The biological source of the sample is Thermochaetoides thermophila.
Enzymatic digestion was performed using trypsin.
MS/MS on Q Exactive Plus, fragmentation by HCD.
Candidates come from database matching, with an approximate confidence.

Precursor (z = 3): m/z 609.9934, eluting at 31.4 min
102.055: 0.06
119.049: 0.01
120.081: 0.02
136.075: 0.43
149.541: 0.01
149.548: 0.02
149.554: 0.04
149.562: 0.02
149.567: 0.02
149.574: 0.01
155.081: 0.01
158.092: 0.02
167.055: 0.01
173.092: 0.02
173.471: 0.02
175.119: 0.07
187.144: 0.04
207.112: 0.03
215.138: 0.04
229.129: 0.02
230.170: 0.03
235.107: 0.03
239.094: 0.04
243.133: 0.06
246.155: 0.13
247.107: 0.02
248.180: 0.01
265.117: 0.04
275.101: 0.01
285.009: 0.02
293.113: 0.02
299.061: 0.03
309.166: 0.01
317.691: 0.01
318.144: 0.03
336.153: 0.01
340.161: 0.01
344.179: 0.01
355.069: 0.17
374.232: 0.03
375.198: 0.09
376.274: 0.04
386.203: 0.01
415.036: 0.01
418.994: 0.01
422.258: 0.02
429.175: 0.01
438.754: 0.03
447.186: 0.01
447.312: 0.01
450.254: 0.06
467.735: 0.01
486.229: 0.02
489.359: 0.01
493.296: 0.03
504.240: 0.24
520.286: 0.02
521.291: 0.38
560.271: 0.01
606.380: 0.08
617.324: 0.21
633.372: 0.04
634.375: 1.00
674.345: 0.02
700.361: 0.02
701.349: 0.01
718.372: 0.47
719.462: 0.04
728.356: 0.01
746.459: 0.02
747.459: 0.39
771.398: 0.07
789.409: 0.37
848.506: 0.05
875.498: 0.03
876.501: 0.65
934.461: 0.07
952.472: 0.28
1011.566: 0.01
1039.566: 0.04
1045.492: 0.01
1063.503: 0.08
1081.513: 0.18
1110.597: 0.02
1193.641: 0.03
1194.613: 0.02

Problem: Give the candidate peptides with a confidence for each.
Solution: [TMT6plex]-GYALIEYATLEEAR (confident)

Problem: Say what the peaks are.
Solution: 175.12: y1 | 246.16: y2 | 375.20: y3 | 504.24: y4 | 617.32: y5 | 309.17: y5 2+ | 718.37: y6 | 789.41: y7 | 952.47: y8 | 1081.51: y9 | 771.40: y13 2+ | 450.25: b2 | 521.29: b3 | 634.38: b4 | 747.46: b5 | 876.50: b6 | 1039.57: b7 | 1110.60: b8 | 158.09: y1-NH3 | 229.13: y2-NH3 | 486.23: y4-H2O | 700.36: y6-H2O | 701.35: y6-NH3 | 386.20: y7-H2O 2+ | 934.46: y8-H2O | 467.74: y8-H2O 2+ | 1063.50: y9-H2O | 1193.64: b9-H2O | 422.26: a2 | 493.30: a3 | 606.38: a4 | 719.46: a5 | 848.51: a6 | 1011.57: a7 | 155.08: int(AT-H2O) | 173.09: int(AT) | 187.14: int(TL-CO) | 207.11: int(YA-CO) | 215.14: int(TL) | 235.11: int(YA) | 243.13: int(IE) | 265.12: int(EY-CO) | 275.10: int(EY-H2O) | 293.11: int(EY) | 318.14: int(YAT-H2O) | 336.15: int(YAT) | 344.18: int(TLE) | 102.06: E immonium | 136.08: Y immonium | 230.17: whole tag

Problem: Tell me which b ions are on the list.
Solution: b2, b3, b4, b5, b6, b7 and b8.

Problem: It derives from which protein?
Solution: Putative RNA binding protein (CTHT_0073330, G0SHT8, Chaetomium thermophilum), residues 96 to 109.

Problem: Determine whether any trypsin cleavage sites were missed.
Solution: It has none.

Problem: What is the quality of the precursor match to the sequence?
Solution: With a calculated m/z of 609.9945, the error comes to -1.8 ppm.